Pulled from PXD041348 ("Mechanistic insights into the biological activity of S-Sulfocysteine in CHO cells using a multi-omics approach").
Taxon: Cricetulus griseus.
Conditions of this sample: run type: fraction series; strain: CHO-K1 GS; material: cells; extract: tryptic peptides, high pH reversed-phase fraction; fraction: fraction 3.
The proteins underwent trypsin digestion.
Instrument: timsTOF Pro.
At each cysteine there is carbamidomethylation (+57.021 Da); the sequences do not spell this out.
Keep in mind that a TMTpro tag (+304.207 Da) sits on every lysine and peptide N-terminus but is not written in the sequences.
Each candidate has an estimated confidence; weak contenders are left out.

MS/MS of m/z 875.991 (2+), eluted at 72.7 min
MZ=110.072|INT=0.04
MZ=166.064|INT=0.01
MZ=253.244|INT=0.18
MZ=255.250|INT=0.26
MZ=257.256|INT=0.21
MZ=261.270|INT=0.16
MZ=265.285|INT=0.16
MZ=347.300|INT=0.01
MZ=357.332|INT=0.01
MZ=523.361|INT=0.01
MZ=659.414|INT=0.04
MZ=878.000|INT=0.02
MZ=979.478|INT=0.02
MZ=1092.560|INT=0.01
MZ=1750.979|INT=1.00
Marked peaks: immonium H at 110.072, y3 at 659.414, b6 at 979.478, b7 at 1092.560, p at 1750.979
Putative peptide: DTNLCAIHAK
Match probability: 45%
Not ruled out: DTNLCALHAK (15%)
I/L variants: identical fragment masses.
Precursor neutral mass: 1749.967 Da